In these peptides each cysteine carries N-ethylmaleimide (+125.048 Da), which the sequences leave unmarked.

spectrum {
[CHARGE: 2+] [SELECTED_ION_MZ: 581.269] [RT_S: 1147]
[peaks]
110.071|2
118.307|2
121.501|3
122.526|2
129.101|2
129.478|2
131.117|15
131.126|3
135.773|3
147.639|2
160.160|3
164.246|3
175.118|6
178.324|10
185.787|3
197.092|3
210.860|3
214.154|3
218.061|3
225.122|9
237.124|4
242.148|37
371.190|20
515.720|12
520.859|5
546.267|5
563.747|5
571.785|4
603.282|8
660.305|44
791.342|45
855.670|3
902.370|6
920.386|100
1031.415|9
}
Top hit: LQEMGGGAQDR (confidence 0.99)
Modified residues: none
Elemental formula: C45H76N16O18S
Intensity explained: 78%
Bond coverage: 6 of 10
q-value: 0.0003
Protein match: CPSF A subunit region-domain containing protein (FGENESH: predicted gene_6.2, A0A0K3CBU2)
Precursor neutral mass: 1160.523 Da
Ion assignments: 175.118 = y1+, 214.154 = a2+, 225.122 = b2-NH3+, 242.148 = b2+, 371.190 = b3+, 515.720 = y10-H2O++, 546.267 = y5+, 603.282 = y6+, 660.305 = y7+, 791.342 = y8+, 902.370 = y9-H2O+, 920.386 = y9+, 1031.415 = y10-NH3+

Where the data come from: Species in the dataset: Yarrowia lipolytica and Rhodotorula toruloides. The sample: strain: IFO0880; material: cells; method: label-free data-dependent acquisition, Orbitrap Fusion Lumos. Protease for the digest: trypsin. How were the ions fragmented? By HCD.